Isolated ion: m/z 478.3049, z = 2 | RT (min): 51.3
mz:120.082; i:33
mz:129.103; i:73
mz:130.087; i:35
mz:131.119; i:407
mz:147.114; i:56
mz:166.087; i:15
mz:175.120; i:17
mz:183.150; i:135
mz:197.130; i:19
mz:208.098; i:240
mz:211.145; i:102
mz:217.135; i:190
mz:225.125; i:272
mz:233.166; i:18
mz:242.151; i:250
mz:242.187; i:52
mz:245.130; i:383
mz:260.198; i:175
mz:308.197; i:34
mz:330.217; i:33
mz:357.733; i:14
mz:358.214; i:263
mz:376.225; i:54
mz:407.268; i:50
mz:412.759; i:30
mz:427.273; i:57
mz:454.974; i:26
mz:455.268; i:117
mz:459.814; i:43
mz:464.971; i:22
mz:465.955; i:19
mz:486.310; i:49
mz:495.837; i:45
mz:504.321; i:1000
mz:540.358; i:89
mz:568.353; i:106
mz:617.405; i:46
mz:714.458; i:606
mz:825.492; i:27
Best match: LQPLPFLK
Reliability: 0.99
PTMs: none | Elemental formula: C48H78N10O10 | Mass error: +5.2 ppm | Matched intensity: 78% | Protein's organism: Homo sapiens | Stretches of unproven order: L1-Q2
Peak labels: [(120.082, "imm(F)"), (129.103, "y1-H2O"), (130.087, "y1-NH3"), (147.114, "y1"), (183.150, "int PL-CO"), (211.145, "int PL"), (217.135, "int PF-CO"), (225.125, "b2-NH3"), (242.151, "b2"), (242.187, "y2-H2O"), (245.130, "int PF"), (260.198, "y2"), (308.197, "int PLP"), (357.733, "y6²⁺"), (358.214, "int LPF"), (407.268, "y3"), (455.268, "int PLPF"), (486.310, "y4-H2O"), (504.321, "y4"), (568.353, "int PLPFL"), (617.405, "y5"), (714.458, "y6"), (825.492, "y7-NH3")]

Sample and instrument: The origin of the sample is Homo sapiens. Protein cleavage by trypsin. Fragment ions were generated by HCD.